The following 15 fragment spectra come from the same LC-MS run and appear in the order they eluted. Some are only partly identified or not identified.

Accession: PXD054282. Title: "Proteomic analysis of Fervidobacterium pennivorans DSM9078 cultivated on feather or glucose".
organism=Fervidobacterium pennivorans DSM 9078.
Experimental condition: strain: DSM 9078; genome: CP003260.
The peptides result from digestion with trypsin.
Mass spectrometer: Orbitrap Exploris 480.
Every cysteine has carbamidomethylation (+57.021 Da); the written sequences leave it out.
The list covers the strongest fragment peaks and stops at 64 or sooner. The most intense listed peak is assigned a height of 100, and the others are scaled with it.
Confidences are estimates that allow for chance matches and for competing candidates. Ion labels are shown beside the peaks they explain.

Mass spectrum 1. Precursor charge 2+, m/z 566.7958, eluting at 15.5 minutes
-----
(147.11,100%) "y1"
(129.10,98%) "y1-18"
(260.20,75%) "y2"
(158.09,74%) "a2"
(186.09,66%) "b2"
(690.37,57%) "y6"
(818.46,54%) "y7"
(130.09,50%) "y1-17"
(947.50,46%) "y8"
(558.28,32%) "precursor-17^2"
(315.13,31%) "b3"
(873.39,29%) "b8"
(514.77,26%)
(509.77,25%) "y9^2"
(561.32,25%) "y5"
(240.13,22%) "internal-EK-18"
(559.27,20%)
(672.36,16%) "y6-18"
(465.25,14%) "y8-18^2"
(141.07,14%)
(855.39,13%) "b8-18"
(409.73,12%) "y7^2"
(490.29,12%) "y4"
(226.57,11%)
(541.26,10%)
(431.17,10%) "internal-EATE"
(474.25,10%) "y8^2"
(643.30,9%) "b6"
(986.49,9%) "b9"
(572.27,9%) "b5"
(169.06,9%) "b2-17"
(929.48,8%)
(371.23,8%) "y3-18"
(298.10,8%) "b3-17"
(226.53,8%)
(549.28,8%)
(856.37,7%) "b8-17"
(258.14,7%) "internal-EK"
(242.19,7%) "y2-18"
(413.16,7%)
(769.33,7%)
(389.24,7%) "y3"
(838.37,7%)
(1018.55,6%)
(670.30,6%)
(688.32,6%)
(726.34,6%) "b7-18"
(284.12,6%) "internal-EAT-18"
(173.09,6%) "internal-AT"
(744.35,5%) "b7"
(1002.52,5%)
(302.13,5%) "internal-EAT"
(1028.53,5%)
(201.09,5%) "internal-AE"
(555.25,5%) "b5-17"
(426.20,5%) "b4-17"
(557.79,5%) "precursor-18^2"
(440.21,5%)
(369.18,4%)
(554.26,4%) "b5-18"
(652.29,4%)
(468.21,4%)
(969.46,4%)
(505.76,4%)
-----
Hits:
- NAEKEATEIK [firm, 99%]
Mods: none
Bonds covered: 9 of 9
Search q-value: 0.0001
Stretches of unproven order: none

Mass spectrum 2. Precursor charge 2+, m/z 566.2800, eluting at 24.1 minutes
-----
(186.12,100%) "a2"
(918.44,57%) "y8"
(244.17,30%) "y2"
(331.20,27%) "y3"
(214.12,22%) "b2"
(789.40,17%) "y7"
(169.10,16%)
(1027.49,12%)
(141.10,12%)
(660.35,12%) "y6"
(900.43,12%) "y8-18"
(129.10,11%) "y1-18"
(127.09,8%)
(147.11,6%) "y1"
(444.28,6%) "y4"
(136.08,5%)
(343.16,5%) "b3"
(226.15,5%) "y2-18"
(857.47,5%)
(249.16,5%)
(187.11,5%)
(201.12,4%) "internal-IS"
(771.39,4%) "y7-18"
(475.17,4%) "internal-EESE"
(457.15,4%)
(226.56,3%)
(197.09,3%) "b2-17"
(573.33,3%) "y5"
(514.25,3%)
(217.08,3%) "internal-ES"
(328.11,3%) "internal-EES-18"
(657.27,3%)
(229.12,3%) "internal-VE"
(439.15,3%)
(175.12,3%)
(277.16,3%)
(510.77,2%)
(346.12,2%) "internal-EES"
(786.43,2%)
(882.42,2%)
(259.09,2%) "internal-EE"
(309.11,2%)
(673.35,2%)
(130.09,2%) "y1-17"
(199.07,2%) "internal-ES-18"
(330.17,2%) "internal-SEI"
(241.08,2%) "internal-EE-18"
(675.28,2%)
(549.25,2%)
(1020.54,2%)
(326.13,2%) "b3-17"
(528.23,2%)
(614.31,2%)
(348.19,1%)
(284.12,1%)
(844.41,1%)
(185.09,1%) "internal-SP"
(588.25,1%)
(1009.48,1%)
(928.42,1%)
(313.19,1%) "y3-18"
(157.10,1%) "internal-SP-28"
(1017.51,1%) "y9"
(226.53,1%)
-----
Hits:
- NVEESEISPK [firm, 99%]
Mods: none
Bonds covered: 9 of 9
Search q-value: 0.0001
Stretches of unproven order: none

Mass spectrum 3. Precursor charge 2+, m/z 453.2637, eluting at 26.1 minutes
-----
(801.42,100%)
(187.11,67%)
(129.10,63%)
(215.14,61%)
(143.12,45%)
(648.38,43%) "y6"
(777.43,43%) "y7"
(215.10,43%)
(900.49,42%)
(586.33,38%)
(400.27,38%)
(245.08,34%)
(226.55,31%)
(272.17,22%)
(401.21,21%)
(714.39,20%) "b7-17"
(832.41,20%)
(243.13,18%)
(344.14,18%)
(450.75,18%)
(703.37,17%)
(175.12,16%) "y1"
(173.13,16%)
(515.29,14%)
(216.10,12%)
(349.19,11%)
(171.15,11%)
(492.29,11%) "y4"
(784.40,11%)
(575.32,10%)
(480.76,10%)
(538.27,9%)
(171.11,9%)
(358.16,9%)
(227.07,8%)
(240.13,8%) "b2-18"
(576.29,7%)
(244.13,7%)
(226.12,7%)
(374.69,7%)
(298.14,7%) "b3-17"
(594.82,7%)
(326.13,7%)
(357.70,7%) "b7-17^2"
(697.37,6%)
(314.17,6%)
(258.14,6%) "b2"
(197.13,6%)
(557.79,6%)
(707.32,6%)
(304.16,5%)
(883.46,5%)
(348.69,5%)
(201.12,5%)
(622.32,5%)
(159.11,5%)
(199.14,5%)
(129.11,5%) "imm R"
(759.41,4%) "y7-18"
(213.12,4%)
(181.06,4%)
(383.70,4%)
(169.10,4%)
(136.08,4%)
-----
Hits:
- KEGVFLGR [good, 90%]
Mods: none
Bonds covered: 4 of 7
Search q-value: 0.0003
Stretches of unproven order: G3-V4, F5-G7
Likely also present: LEDVVSQADKPR (3+, m/z 452.91): b2 = 243.13 | y2 = 272.17 | b3 = 358.16 | y3 = 400.27 | y4 = 515.29 | y5 = 586.33 | y7 = 801.42 | y8 = 900.49

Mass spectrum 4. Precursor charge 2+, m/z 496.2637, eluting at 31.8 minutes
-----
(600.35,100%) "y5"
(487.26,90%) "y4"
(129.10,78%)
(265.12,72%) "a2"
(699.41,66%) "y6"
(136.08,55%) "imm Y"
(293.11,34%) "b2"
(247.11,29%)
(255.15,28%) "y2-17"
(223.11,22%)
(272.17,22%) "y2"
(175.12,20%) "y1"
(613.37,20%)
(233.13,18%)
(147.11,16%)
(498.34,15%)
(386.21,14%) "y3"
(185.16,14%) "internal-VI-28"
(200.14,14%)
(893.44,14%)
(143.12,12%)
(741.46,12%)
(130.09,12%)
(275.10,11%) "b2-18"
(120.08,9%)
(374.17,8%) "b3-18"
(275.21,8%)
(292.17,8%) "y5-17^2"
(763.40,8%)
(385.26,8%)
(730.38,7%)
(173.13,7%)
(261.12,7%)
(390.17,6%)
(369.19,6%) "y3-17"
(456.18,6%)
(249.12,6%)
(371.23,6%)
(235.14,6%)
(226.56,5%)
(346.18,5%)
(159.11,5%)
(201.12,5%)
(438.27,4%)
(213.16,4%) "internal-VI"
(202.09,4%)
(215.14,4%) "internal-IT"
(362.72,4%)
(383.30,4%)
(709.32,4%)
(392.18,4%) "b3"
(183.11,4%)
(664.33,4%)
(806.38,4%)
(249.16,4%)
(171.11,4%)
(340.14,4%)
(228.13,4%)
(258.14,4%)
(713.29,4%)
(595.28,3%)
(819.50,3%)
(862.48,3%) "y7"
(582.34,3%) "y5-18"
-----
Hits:
- EYVITNPR [firm, 99%]
Mods: none
Bonds covered: 7 of 7
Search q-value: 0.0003
Stretches of unproven order: none

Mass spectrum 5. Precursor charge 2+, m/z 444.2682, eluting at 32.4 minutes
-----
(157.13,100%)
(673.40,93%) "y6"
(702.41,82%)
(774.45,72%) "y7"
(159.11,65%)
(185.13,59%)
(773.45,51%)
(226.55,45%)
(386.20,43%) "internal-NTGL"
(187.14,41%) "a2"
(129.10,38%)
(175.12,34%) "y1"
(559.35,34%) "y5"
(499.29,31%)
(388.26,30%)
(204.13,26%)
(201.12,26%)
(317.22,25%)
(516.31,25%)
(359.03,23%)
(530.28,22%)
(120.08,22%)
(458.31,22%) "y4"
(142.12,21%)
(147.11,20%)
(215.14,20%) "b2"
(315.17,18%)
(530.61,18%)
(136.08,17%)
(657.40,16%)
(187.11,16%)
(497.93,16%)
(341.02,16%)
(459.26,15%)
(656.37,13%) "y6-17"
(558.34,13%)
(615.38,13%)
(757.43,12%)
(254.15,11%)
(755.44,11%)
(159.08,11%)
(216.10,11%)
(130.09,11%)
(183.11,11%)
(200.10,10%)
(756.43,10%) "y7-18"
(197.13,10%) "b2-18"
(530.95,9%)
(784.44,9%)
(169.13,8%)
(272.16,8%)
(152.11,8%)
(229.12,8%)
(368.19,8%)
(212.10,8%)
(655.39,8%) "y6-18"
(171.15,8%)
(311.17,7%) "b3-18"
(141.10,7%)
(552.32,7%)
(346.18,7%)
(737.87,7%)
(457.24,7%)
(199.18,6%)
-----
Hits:
- LTNTGLIR [firm, 99%]
Mods: none
Bonds covered: 5 of 7
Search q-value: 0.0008
Stretches of unproven order: G5-I7

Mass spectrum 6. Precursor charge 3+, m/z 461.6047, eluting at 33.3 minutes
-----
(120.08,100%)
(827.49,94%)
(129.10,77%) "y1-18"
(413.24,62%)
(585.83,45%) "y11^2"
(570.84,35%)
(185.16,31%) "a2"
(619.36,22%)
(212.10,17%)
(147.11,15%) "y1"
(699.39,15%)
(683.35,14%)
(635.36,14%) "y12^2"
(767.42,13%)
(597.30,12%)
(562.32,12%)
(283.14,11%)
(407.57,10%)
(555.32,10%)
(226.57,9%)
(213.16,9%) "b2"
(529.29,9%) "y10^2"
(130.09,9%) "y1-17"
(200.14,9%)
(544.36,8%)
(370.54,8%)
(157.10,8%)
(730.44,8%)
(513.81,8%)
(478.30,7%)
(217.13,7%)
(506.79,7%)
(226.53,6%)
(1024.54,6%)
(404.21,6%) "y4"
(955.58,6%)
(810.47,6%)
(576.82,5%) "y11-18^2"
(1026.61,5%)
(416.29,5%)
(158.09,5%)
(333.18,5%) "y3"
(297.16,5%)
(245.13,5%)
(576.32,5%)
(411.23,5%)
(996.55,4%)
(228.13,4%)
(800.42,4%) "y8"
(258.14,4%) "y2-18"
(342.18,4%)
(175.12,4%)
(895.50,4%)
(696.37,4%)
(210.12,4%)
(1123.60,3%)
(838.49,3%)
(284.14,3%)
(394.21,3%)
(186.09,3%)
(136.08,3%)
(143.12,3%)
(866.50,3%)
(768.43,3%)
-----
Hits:
- IVLTRPAVEAGEK [firm, 99%]
Mods: none
Bonds covered: 7 of 12
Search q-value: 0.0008
Stretches of unproven order: T4-R5, P6-E9, G11-E12
Likely also present: FPNAKPWQIRK (3+, m/z 462.27): b2 = 245.13 | y3 = 416.29 | y4 = 544.36 | y6 = 827.49 | y7 = 955.58

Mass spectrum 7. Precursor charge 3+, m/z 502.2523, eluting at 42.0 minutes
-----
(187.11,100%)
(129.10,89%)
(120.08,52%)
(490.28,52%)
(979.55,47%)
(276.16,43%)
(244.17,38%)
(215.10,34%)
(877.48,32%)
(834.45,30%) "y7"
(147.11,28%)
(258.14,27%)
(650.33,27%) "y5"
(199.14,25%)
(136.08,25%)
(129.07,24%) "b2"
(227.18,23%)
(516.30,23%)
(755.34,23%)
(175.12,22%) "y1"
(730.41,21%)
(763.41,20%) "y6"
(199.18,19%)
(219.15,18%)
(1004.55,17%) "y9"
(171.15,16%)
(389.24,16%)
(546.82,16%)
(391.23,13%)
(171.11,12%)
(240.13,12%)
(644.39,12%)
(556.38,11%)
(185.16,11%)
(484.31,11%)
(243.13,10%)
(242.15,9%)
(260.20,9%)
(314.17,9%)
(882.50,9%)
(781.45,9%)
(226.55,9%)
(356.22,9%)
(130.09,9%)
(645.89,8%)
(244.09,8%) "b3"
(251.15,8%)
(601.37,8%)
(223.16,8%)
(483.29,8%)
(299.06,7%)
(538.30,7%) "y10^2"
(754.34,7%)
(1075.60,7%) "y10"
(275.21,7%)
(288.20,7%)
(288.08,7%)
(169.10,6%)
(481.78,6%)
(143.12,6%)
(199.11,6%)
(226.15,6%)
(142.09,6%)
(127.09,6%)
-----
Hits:
- AGDDAAGLAISEKMR [good, 90%]
Mods: none
Bonds covered: 8 of 14
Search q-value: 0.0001
Stretches of unproven order: A1-G2, D4-A5, G7-L8, S11-M14

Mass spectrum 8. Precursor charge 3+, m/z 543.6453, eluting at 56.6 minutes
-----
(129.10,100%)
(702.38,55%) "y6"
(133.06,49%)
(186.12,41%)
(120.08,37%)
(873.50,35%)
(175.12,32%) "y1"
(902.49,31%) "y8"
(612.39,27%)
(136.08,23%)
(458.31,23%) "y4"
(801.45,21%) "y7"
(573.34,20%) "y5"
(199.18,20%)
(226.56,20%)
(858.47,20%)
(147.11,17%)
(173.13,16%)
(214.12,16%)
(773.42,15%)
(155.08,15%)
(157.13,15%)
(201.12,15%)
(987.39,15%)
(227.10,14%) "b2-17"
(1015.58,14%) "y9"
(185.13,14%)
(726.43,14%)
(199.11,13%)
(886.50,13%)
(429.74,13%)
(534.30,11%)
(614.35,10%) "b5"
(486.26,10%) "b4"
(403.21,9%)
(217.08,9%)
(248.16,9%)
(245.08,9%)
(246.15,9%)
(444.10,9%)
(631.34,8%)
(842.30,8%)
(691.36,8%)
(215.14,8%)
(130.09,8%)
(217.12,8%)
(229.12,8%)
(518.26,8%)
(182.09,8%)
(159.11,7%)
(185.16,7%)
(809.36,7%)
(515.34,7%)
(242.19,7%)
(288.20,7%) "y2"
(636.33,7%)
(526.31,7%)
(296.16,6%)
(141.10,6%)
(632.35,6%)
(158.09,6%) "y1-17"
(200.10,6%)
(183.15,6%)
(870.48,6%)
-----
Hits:
- KDELKITVEDGILR [fair, 75%]
- KDELKITVEDGIIR [speculative, 25%]
The sequence fits with Ile and with Leu.

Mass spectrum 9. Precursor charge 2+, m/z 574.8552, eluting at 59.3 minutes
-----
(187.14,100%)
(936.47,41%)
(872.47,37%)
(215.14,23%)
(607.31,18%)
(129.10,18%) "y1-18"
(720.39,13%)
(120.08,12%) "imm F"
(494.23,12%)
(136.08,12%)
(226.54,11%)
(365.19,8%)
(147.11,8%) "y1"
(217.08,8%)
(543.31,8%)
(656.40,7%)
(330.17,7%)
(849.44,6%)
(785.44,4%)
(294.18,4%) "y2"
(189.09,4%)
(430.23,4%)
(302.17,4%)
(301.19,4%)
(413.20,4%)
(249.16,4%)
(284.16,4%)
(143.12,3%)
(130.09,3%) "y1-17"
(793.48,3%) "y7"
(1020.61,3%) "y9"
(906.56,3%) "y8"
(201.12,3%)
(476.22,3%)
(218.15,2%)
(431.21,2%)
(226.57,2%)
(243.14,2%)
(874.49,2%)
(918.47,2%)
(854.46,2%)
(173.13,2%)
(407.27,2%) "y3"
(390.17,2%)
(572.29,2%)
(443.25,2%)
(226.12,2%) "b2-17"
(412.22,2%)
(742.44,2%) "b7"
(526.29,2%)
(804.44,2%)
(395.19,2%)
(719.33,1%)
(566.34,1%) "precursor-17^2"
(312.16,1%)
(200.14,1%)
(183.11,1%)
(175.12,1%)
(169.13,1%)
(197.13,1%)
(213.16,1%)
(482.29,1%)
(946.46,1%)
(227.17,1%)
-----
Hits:
- KNLSVSILFK [good, 90%]
Mods: none
Bonds covered: 6 of 9
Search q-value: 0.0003
Stretches of unproven order: S4-I7
Likely also present: TLSEIIEM[+15.9949]AK (2+, m/z 575.80): b2 = 215.14 | y2 = 218.15 | b3 = 302.17 | y3 = 365.19 | b4 = 431.21 | y4 = 494.23 | y5 = 607.31 | y6 = 720.39 | y7 = 849.44 | y8 = 936.47

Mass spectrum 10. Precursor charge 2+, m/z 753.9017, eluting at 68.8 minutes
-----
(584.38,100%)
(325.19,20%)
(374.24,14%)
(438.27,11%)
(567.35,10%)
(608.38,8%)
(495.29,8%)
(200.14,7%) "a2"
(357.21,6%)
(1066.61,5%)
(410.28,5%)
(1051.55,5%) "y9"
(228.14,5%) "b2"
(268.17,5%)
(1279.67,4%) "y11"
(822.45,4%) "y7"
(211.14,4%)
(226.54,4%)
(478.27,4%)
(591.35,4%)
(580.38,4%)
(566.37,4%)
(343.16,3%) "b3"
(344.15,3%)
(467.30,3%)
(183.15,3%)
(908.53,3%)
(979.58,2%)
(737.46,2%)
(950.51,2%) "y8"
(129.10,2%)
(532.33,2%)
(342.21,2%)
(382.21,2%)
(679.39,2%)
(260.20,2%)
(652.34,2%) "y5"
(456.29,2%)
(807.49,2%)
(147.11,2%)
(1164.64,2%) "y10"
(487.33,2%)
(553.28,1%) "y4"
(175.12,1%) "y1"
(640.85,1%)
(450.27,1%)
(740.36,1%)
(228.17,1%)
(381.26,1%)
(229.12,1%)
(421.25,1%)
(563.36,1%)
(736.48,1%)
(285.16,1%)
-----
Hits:
- NIDITQGLVYSQR [good, 90%]
Mods: none
Bonds covered: 8 of 12
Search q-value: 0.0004
Stretches of unproven order: N1-I2, G7-L8, Y10-Q12

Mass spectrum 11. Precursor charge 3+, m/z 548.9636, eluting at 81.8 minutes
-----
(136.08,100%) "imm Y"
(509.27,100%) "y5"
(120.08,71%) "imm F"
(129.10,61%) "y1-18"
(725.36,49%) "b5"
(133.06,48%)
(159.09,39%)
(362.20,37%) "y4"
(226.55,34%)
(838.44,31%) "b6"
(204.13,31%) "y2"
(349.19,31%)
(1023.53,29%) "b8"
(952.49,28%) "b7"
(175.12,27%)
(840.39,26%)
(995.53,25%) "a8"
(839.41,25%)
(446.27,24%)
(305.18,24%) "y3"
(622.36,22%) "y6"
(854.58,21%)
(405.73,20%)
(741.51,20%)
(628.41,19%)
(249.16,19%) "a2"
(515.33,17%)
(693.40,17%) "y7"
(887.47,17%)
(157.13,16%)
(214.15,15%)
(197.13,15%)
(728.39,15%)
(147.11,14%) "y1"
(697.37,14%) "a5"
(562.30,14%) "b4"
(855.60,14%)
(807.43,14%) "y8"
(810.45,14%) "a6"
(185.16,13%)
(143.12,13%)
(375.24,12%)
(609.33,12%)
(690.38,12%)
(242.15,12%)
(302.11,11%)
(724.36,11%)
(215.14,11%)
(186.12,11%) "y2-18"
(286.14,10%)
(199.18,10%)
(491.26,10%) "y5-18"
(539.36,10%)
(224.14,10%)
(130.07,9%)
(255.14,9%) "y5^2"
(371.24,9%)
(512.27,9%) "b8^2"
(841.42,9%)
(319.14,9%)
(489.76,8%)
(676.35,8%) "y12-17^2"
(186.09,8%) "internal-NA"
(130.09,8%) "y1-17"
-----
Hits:
- YIREYLNAIFGTGK [firm, 99%]
Mods: none
Bonds covered: 10 of 13
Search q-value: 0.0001
Stretches of unproven order: Y1-E4

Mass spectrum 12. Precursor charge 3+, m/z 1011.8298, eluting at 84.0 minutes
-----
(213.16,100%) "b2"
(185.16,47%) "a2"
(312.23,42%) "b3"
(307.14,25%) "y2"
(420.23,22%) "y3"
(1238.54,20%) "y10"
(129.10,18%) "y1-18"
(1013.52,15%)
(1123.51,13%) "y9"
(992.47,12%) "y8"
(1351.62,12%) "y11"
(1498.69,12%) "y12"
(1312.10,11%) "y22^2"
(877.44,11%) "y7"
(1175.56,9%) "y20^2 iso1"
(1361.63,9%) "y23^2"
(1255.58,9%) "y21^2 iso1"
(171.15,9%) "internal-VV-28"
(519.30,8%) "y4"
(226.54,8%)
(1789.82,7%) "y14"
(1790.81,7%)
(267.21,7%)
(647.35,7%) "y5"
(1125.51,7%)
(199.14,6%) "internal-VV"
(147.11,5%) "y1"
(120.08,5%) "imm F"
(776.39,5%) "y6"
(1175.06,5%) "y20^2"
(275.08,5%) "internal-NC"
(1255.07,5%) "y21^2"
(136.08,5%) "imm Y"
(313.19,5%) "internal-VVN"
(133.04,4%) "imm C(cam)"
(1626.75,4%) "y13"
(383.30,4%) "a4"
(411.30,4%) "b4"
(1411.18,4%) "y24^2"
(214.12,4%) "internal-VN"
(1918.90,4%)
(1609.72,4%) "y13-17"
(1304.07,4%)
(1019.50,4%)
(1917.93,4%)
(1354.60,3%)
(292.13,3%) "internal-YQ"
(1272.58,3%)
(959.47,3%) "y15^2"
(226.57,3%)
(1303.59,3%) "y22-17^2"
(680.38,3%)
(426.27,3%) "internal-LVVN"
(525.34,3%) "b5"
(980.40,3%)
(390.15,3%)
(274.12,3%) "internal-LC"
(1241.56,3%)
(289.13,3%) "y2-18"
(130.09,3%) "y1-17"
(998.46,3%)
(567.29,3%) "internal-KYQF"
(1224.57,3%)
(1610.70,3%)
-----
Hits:
- VLVVNCGSSSIKYQFLDMDTEQVLCK [firm, 99%]
Mods: only the fixed ones
Bonds covered: 20 of 25
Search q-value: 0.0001
Stretches of unproven order: V1-L2, G7-I11

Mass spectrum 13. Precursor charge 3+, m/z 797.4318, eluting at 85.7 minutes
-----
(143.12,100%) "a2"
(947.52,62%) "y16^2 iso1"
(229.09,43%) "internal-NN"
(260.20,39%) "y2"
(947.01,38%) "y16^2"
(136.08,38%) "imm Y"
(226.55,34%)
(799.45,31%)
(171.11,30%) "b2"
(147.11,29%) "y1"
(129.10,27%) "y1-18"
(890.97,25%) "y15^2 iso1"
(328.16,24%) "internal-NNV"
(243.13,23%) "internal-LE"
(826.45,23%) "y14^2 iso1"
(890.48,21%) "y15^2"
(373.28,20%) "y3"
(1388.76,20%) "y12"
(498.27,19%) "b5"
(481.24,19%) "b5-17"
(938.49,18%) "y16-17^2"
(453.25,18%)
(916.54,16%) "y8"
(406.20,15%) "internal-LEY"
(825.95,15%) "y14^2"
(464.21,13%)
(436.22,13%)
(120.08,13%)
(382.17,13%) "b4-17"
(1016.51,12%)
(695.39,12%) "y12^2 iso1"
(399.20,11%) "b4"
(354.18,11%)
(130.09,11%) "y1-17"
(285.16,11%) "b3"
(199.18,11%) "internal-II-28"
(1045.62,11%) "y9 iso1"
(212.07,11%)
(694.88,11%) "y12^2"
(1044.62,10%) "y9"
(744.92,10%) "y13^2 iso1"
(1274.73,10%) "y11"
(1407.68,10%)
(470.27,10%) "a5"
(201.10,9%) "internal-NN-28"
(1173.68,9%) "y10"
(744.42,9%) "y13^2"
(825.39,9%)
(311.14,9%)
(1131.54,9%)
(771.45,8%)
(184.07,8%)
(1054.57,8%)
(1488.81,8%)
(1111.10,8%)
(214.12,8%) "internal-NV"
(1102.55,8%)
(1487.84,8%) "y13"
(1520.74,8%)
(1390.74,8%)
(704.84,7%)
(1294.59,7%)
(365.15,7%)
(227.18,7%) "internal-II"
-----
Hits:
- GINNVLEYVNTEKTEEAIILK [firm, 99%]
Mods: none
Bonds covered: 15 of 20
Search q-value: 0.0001
Stretches of unproven order: G1-I2, T14-I18

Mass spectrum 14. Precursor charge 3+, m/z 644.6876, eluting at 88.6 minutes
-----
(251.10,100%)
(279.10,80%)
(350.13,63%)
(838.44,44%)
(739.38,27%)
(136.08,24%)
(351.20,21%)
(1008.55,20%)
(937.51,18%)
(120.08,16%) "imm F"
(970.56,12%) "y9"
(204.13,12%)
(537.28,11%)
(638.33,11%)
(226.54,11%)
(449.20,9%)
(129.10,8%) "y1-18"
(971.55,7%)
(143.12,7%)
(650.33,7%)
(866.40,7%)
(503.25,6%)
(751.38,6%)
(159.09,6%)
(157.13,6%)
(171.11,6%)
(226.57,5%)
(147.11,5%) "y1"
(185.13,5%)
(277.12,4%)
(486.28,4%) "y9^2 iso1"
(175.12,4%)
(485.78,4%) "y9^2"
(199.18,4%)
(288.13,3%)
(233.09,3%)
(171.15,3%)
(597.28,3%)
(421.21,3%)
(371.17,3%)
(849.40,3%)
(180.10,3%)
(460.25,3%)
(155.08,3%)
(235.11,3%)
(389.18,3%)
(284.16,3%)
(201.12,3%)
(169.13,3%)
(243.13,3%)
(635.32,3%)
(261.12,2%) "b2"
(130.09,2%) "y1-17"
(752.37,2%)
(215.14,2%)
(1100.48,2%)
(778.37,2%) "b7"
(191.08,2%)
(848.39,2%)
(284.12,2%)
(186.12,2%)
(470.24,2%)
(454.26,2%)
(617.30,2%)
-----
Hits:
- IM[+15.9949]VVGFDAIPDALEAVKK [tentative, 60%]
- another sequence or form [tentative, 40%]
Likely also present: DYAVVTTWFGK (2+, m/z 643.82): y2 = 204.13 | b2 = 279.10 | b3 = 350.13 | y3 = 351.20 | b4 = 449.20 | y4 = 537.28 | y5 = 638.33 | y6 = 739.38 | y7 = 838.44 | y8 = 937.51 | y9 = 1008.55

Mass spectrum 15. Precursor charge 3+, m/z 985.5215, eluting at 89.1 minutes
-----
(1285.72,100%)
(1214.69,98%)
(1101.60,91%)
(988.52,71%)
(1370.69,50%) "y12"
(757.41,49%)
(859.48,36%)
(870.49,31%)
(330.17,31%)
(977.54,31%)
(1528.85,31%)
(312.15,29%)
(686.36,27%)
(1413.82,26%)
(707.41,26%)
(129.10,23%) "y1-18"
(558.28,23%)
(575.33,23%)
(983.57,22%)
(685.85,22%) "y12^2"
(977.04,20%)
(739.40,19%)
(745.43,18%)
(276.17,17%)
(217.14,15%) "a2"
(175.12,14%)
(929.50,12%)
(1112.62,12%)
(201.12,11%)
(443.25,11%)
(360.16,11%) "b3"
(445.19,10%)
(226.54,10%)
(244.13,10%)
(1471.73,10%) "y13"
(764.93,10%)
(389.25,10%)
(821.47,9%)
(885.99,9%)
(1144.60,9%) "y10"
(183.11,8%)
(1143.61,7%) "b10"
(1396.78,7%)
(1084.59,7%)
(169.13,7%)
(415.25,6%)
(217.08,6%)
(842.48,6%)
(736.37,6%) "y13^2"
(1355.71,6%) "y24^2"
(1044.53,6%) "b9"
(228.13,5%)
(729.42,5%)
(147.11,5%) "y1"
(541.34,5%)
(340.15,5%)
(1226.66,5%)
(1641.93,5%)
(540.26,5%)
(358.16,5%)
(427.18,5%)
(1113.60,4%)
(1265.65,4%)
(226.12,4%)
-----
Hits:
- IMDVDTLKQVINLTPEEEEGVRNALK [good, 90%]
Mods: none
Bonds covered: 8 of 25
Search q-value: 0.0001
Stretches of unproven order: I1-M2, V4-Q9, I11-L13, P15-E16, E17-L25